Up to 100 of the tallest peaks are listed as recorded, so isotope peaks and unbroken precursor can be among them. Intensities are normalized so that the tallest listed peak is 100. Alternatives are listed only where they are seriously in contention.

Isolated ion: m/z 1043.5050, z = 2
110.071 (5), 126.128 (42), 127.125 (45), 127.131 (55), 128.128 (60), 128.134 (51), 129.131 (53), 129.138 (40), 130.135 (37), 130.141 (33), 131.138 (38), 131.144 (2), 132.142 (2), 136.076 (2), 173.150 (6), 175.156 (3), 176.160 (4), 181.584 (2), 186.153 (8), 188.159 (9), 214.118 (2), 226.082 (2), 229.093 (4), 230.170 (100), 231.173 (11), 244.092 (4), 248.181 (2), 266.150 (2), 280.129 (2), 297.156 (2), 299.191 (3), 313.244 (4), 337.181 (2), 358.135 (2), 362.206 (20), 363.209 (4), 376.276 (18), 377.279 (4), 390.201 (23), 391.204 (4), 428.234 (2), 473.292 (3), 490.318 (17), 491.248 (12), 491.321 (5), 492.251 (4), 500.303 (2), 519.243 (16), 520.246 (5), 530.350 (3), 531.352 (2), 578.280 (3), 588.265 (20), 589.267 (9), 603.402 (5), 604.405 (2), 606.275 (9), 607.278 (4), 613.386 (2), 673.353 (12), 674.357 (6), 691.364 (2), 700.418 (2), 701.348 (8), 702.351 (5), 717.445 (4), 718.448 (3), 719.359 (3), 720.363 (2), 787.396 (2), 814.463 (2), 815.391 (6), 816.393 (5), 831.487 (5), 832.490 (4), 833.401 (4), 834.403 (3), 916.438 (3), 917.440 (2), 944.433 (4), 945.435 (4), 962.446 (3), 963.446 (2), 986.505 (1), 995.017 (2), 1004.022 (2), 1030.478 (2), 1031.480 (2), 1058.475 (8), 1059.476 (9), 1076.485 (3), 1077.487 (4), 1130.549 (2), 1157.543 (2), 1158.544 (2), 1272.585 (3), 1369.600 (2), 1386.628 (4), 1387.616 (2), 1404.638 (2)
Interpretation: (tmt)-C(cam)ES(ph)INENVNNINK(tmt) 99%
Modifications: a TMT 6/10/11-plex tag on the N-terminus, carbamidomethylation on C1, phosphorylation on S3 and a TMT 6/10/11-plex tag on K13 | Precursor mass error: -0.6 ppm | Explained intensity: 83% | Bond coverage: 7 of 12 | Source protein: GTP cyclohydrolase 1 (PF3D7_1224000, Q8I5H7) | Position in protein: 117-129 | Measured neutral mass: 2084.995 Da | Order taken from the database: S3-V8
Fragment assignments:
- intact tag, 230.170
- reporter ion, 128.128
- reporter ion, 127.131
- reporter ion, 129.131
- reporter ion, 128.134
- reporter ion, 127.125
- reporter ion, 126.128
- reporter ion, 129.138
- reporter ion, 131.138
- reporter ion, 130.135
- reporter ion, 130.141
- b1, 390.201
- a1, 362.206
- b3-H3PO4, 588.265
- y1, 376.276
- y2, 490.318
- b2, 519.243
- a2, 491.248
- intact tag 13C, 231.173
- b7-H3PO4 13C, 1059.476
- b3-H3PO4 13C, 589.267
- b4-H3PO4, 701.348
- b7-H3PO4, 1058.475
- b5-H3PO4, 815.391
- y2 13C, 491.321
- y3, 603.402
- b5-H3PO4 13C, 816.393
- y5, 831.487
- b2 13C, 520.246
- b4-H3PO4 13C, 702.351
- b6-H3PO4 13C, 945.435
- a2 13C, 492.251
- y4, 717.445
- y1 13C, 377.279
- b1 13C, 391.204
- b6-H3PO4, 944.433
- y5 13C, 832.490
- a1 13C, 363.209
- y4 13C, 718.448
- y2-NH3, 473.292
- b8-H3PO4 13C, 1158.544
- reporter ion 13C, 132.142
- y3 13C, 604.405
- reporter ion, 131.144
- y4-NH3, 700.418
- b8-H3PO4, 1157.543
- y5-NH3, 814.463
- NEN internal, 358.135

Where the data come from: The sample originates from Plasmodium falciparum 3D7. Sample details: strain: 3D7 DiCre PP7-HA:loxP; material: schizonts (saponin-lysed parasite pellet); medium: RPMI 1640 with Albumax II in human erythrocytes; extract: SMOAC phosphopeptide enrichment, basic reversed-phase fractionation; tmt channels: vehicle (DMSO) vs rapamycin-induced PP7 disruption, 5 each; fraction: fraction 4. The protease used was trypsin. The instrument in this experiment was Orbitrap Eclipse; ions were fragmented by HCD.